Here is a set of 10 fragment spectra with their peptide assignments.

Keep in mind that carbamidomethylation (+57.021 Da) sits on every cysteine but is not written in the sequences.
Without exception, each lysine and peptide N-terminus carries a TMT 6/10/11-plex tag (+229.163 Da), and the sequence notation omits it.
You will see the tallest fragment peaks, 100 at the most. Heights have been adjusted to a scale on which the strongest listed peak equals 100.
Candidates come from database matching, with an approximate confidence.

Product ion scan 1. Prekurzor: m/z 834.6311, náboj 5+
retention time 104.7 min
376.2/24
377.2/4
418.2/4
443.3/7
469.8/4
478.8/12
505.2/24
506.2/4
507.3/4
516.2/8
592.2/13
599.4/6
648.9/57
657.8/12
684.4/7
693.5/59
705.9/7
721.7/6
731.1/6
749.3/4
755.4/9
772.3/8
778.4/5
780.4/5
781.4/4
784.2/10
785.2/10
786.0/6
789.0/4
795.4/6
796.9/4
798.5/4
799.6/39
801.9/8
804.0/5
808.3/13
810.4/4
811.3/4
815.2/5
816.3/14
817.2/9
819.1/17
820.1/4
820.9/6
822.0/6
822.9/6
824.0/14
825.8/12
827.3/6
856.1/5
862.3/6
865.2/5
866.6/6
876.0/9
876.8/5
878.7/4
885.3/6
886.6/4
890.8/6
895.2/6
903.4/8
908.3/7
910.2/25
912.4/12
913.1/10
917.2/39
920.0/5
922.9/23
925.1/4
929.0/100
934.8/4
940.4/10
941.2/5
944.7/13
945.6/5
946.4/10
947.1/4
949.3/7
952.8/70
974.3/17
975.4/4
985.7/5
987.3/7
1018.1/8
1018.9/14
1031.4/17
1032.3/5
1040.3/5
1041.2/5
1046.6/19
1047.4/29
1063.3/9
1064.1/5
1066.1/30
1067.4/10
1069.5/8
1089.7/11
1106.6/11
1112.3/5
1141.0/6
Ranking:
1) GLSDEATAGPSVAGTEFSNIPGLLAIEHELQQDSEK (confidence 99%)
Modifications: only the fixed ones; Formula: C175[13C]8H292N44[15N]2O64; Observed mass: 4168.119 Da
Matched peaks: y1 = 376.2, y1 iso1 = 377.2, y2 = 505.2, y2 iso1 = 506.2, y3 = 592.2, b13++ = 693.5, b6-H2O or y19+++ = 784.2, b7 = 903.4, y23+++ = 929.0, y6-NH3 or a8 = 946.4, y24+++ = 952.8, b8 = 974.3, b8 iso1 = 975.4, b9 = 1031.4, b9 iso1 = 1032.3, b20++ = 1067.4, y29+++ = 1089.7

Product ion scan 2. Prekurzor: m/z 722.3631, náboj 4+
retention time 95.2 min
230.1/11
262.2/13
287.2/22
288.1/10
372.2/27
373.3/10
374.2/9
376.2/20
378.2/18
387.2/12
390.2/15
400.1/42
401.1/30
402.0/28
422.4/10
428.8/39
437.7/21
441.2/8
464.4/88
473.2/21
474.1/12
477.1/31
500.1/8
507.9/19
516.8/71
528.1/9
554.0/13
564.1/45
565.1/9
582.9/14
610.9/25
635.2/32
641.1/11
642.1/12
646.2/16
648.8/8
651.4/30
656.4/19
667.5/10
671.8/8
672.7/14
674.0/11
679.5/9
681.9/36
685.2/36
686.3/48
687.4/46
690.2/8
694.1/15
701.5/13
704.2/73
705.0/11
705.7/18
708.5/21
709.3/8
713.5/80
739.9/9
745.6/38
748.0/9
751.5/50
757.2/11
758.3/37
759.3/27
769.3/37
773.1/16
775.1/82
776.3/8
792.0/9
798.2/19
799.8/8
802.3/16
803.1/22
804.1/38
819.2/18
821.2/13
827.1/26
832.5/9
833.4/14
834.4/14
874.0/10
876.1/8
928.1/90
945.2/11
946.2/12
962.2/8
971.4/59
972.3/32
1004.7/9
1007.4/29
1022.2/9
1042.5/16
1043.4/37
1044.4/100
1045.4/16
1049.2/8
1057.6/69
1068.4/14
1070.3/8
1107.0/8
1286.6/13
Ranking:
1) AAQSSVTASPQTEEFFDLIASSQSR (confidence 99%)
Modifications: only the fixed ones; Formula: C121[13C]4H197N32[15N]O45; Observed mass: 2885.423 Da
Matched peaks: y2 = 262.2, b2 = 372.2, y3 = 390.2, y4 = 477.1, b3 = 500.1, y5 = 564.1, y5 iso1 = 565.1, y6 = 635.2, b5-H2O = 656.4, y16++ = 928.1, y17++ = 971.4, y19++ = 1057.6, y20++ = 1107.0

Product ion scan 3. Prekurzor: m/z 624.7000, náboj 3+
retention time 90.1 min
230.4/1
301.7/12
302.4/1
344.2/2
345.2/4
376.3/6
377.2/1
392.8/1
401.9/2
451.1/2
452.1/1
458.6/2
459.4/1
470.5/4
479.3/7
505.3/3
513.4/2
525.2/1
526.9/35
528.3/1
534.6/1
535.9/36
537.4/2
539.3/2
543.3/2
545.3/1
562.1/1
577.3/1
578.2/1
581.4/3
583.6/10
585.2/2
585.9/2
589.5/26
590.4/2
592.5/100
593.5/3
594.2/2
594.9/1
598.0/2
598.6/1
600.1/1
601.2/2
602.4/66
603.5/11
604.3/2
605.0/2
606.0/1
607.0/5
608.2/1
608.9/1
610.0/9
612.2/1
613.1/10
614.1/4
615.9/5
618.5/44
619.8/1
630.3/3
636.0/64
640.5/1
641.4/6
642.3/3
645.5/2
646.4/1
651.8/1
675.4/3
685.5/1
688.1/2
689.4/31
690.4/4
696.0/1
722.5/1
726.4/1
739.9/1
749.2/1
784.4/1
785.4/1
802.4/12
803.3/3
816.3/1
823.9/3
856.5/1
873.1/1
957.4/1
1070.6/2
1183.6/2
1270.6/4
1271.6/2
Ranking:
1) NPSISQTLLSPEK (confidence 99%)
Modifications: only the fixed ones; Formula: C77[13C]8H144N18[15N]2O26; Observed mass: 1871.078 Da
Matched peaks: y3++ = 301.7, y4++ = 345.2, y1 = 376.3, y1 iso1 = 377.2, y5++ = 401.9, b7-H2O++ = 470.5, b7++ = 479.3, y2 = 505.3, b8-H2O++ = 526.9, b8++ = 535.9, b9-H2O++ = 583.6, b9++ = 592.5, y3 = 602.4, y3 iso1 = 603.5, precursor-H2O+++ = 618.5, b10++ = 636.0, b4 = 641.4, b4 iso1 = 642.3, b11-H2O++ = 675.4, y4 = 689.4, y4 iso1 = 690.4, y5 = 802.4, y5 iso1 = 803.3, b8 = 1070.6, b9 = 1183.6, b10 = 1270.6, b10 iso1 = 1271.6

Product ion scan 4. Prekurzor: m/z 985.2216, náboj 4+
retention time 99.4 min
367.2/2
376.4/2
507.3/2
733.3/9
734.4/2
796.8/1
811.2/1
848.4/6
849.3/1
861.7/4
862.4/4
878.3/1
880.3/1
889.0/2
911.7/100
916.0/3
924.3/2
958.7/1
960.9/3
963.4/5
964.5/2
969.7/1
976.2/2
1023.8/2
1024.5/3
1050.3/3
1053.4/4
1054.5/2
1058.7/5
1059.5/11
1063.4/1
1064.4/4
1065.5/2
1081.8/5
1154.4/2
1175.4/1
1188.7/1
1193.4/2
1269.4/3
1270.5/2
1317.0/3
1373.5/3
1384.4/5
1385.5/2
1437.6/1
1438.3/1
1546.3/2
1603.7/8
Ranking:
1) DAGVKEEETSSMVPQDPEDELETDDPEMK (confidence 99%)
Modifications: only the fixed ones; Formula: C156[13C]12H268N35[15N]3O65S2; Observed mass: 3936.857 Da
Matched peaks: y1 = 376.4, y4 = 733.3, y4 iso1 = 734.4, y5 = 848.4, y5 iso1 = 849.3, b13++ = 911.7, y6 = 963.4, y6 iso1 = 964.5, b15++ = 1024.5, b6 = 1058.7, y7 = 1064.4, y7 iso1 = 1065.5, b16++ = 1081.8, y8 = 1193.4, b21++ = 1373.5, b25++ = 1603.7

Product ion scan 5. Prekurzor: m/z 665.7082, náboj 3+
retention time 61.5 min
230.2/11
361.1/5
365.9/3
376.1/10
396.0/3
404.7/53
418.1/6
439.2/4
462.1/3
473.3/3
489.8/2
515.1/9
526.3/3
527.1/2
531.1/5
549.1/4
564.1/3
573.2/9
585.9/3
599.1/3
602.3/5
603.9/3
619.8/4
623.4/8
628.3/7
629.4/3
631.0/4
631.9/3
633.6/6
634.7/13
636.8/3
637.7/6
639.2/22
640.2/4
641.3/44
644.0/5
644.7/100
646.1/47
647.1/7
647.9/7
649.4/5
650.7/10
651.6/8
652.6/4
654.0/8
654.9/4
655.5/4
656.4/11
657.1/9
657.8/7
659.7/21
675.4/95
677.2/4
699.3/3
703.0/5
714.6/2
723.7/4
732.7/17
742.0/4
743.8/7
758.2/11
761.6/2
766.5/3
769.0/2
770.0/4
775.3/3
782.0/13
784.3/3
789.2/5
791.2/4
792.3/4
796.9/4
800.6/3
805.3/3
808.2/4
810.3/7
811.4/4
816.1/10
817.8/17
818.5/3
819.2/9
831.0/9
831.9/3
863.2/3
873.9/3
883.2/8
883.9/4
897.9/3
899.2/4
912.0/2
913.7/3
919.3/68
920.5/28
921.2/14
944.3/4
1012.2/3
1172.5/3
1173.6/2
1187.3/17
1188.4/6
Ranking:
1) MGLDGLQQDYIRK (confidence 99%)
Modifications: only the fixed ones; Formula: C82[13C]8H149N21[15N]2O25S; Observed mass: 1994.103 Da
Matched peaks: b1 = 361.1, y1 = 376.1, y4++ = 404.7, b2 = 418.1, y2-NH3 = 515.1, b3 = 531.1, b4 = 646.1, b4 iso1 = 647.1, precursor-H2O+++ = 659.7, y9++ = 675.4, y10++ or b11++ = 732.7, b6 = 816.1, y12++ = 817.8, b7 = 944.3, b9 = 1187.3, b9 iso1 = 1188.4

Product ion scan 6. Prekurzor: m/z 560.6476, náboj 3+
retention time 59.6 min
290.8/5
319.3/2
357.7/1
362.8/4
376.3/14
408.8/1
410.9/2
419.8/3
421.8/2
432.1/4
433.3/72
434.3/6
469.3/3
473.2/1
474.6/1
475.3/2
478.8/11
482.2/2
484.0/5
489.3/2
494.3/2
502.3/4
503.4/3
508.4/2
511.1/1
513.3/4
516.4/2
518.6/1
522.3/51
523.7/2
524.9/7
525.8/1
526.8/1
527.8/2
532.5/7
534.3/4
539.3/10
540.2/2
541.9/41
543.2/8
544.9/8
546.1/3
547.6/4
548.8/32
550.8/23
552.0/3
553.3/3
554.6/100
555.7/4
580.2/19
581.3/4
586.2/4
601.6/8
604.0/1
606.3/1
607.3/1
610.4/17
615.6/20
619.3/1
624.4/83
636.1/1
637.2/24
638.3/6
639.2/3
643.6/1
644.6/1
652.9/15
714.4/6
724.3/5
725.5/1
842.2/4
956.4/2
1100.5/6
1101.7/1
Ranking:
1) WGIQQNSGFGK (confidence 99%)
Modifications: only the fixed ones; Formula: C71[13C]8H120N18[15N]2O20; Observed mass: 1678.921 Da
Matched peaks: y3++ = 290.8, y5++ = 362.8, y1 = 376.3, y6++ = 419.8, b5++ = 421.8, y2 = 433.3, y2 iso1 = 434.3, b6++ = 478.8, y7++ = 484.0, b7-H2O++ = 513.3, b7++ = 522.3, y8-NH3++ or y8-H2O++ = 539.3, b8-H2O++ = 541.9, b8++ = 550.8, precursor-H2O+++ = 554.6, y3 = 580.2, y3 iso1 = 581.3, b3 = 586.2, b9++ = 624.4, y4 = 637.2, y4 iso1 = 638.3, b10++ = 652.9, b4 = 714.4, y5 = 724.3, y5 iso1 = 725.5, b5 = 842.2, b6 = 956.4, b8 = 1100.5, b8 iso1 = 1101.7

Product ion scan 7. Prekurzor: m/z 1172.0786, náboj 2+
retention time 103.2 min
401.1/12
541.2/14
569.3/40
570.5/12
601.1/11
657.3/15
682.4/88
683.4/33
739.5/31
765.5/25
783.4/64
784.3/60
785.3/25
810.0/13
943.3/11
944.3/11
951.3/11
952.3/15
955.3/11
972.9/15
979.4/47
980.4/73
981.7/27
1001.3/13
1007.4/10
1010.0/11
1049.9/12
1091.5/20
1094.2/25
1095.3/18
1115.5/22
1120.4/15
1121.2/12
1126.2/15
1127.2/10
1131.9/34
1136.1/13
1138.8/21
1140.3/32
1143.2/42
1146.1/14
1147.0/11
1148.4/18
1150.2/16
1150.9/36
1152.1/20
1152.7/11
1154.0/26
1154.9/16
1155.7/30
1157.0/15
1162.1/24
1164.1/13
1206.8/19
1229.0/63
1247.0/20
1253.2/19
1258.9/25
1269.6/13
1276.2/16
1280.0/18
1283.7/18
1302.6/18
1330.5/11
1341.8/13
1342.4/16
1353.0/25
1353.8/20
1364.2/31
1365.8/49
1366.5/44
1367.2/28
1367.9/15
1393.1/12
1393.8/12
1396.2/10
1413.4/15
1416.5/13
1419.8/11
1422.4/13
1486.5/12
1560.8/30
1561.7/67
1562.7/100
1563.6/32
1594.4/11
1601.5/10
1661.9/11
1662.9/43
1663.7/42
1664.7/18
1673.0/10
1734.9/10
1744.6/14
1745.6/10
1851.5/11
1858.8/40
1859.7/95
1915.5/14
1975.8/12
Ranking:
1) GGGPALTPVPEFCTEDVDPR (confidence 90%)
Modifications: only the fixed ones; Formula: C99[13C]4H160N25[15N]O34S; Observed mass: 2342.143 Da
Matched peaks: b3 = 401.1, a5 = 541.2, b5 = 569.3, y5 = 601.1, b6 = 682.4, b6 iso1 = 683.4, b7-H2O = 765.5, b7 = 783.4, b9 = 979.4, y9-H2O = 1120.4, y9-H2O iso1 = 1121.2, y11 = 1364.2, y13 = 1560.8, y14 = 1661.9

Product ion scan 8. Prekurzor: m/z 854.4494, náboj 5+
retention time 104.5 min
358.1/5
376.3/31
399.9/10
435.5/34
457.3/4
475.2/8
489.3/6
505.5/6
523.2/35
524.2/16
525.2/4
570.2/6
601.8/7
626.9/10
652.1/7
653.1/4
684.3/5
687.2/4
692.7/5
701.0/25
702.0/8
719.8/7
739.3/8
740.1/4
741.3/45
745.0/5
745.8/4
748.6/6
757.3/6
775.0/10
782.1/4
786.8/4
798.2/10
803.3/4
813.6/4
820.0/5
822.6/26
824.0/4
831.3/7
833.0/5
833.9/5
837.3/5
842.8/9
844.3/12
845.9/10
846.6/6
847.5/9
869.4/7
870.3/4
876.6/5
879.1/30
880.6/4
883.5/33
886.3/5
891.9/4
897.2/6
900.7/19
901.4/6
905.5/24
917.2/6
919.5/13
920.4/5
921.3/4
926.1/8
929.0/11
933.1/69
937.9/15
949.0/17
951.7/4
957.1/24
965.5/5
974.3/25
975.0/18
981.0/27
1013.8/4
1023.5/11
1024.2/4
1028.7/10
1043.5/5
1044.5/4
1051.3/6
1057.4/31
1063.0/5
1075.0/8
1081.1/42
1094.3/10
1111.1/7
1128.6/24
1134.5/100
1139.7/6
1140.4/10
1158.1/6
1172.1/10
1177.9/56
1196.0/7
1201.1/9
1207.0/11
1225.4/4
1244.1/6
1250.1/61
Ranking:
1) QVINNACATQAIVSVLLNCTHQDVHLGETLSEFK (confidence 99%)
Modifications: only the fixed ones; Formula: C179[13C]8H305N49[15N]2O58S2; Observed mass: 4267.211 Da
Matched peaks: y1 = 376.3, b5++ = 399.9, b2 = 457.3, y2 = 523.2, y2 iso1 = 524.2, y9++ = 626.9, b4 = 684.3, b11++ = 701.0, b6 = 869.4, b6 iso1 = 870.3, y22+++ = 919.5, y25+++ = 1023.5, y27+++ = 1081.1, y8 = 1139.7, b20++ = 1201.1

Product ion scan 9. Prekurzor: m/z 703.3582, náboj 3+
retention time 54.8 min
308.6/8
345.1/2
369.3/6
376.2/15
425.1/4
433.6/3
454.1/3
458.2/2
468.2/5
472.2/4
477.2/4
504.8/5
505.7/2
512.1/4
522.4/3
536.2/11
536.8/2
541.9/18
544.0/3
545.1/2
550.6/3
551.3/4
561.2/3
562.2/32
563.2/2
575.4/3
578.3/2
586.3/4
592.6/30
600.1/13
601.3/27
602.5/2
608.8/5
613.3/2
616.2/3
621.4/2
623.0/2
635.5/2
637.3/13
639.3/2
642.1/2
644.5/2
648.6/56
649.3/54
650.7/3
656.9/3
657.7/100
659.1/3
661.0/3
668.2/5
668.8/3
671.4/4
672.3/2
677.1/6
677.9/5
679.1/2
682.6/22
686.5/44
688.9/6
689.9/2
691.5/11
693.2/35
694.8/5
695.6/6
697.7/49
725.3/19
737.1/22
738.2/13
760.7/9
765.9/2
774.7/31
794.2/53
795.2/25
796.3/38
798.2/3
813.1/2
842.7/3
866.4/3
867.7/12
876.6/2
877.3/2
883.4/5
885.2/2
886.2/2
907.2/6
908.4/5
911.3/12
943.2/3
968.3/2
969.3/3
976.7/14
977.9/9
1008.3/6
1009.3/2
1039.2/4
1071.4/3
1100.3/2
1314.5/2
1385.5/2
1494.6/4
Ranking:
1) GAEGPPQSFTLGPQSSYR (confidence 99%)
Modifications: only the fixed ones; Formula: C90[13C]4H143N24[15N]O30; Observed mass: 2107.053 Da
Matched peaks: y3 = 425.1, y9++ = 504.8, y4 = 512.1, b9-H2O++ = 541.9, b4 = 544.0, b10++ = 601.3, b11-H2O++ = 648.6, b11++ = 657.7, b12++ = 686.5, y13-H2O++ = 725.3, y6 = 737.1, y7 = 794.2, y7 iso1 = 795.2, b7 = 866.4, y8 = 907.2, y17++ = 911.3, y9 = 1008.3, y9 iso1 = 1009.3, b9 = 1100.3, b11 = 1314.5

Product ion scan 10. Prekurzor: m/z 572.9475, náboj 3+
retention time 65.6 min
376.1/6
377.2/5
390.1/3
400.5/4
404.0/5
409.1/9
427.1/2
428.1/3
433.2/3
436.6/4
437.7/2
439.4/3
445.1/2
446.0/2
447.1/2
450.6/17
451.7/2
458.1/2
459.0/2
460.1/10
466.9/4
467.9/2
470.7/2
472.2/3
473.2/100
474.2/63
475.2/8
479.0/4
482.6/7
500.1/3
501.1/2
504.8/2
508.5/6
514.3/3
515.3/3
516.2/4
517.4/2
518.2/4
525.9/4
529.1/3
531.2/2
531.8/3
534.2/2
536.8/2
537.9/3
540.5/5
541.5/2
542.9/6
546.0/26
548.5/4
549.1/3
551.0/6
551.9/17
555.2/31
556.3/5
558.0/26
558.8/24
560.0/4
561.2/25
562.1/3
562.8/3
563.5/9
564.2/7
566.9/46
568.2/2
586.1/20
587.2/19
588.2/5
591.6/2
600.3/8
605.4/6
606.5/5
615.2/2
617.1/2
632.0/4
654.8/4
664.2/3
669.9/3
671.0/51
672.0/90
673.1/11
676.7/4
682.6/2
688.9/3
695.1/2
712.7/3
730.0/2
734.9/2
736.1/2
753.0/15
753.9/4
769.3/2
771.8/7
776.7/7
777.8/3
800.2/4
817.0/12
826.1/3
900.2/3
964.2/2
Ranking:
1) DFNFFGQNQNTR (confidence 98%)
Modifications: only the fixed ones; Formula: C73[13C]4H110N21[15N]O23; Observed mass: 1715.821 Da
Matched peaks: y7++ = 409.1, y4 = 518.2, precursor-H2O+++ = 566.9

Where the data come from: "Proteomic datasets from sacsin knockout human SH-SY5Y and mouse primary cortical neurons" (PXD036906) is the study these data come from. The sample originates from Mus musculus. The proteins underwent trypsin digestion. Peptides were fragmented with CID. Low-resolution MS/MS; allow 0.5 m/z on fragment masses.